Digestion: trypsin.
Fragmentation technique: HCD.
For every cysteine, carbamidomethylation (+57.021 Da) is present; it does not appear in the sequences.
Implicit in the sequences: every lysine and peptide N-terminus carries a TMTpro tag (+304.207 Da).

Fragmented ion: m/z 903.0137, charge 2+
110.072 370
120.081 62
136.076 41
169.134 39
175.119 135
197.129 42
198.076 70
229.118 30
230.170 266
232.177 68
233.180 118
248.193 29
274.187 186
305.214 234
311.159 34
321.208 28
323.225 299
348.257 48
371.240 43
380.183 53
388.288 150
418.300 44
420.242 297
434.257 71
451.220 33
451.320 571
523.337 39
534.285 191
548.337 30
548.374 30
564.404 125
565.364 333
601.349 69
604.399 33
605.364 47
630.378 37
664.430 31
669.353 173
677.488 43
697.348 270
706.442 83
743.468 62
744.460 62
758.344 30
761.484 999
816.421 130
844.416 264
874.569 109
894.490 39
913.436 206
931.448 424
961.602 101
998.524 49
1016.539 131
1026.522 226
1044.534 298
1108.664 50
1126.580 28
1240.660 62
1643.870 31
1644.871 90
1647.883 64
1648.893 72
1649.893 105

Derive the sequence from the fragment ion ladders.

A neutral mass of 1804.013 Da follows from the precursor at m/z 903.0137 with charge 2+.

Take water plus a proton (19.018) as the start and read the y series from the C-terminus:
y1 451.320: +432.302 = K(+304.21)
y2 565.364: +114.044 = N
y3 664.430: +99.066 = V
y4 761.484: +97.054 = P
y5 874.569: +113.085 = L/I
y6 961.602: +87.033 = S
y7 1108.664: +147.062 = F
Delta mass, final y ion to intact peptide (MH+): 696.36 = a stretch of undetermined residues

The b-ion series, read from the N-terminus, with a start of 1.007 (one proton):
b1 420.242: +419.235 = D with the terminal +304.21
b2 534.285: +114.043 = N
b3 697.348: +163.063 = Y
b4 844.416: +147.068 = F
b5 931.448: +87.032 = S
b6 1044.534: +113.086 = L/I
b8 1240.660: +196.126 = perhaps P + V (order unknown)
Last b ion to MH+ minus water: 546.35 = perhaps K(+304.21) + N (order unknown)

We match the spectrum to DNYFSLPVNK, calculated mass 1804.002 Da. Note that the steps do not separate L from I.

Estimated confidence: 99%
Interpreted peaks: {"451.320": "y1", "565.364": "y2", "664.430": "y3", "761.484": "y4", "874.569": "y5", "961.602": "y6", "1108.664": "y7", "420.242": "b1", "534.285": "b2", "697.348": "b3", "844.416": "b4", "931.448": "b5", "1044.534": "b6", "1240.660": "b8", "548.337": "y2-NH3", "744.460": "y4-NH3", "913.436": "b5-H2O", "1026.522": "b6-H2O", "669.353": "a3", "816.421": "a4", "1016.539": "a6", "894.490": "precursor-NH3++", "169.134": "PV-CO internal", "197.129": "PV internal", "120.081": "imm F", "136.076": "imm Y", "305.214": "cleaved tag"}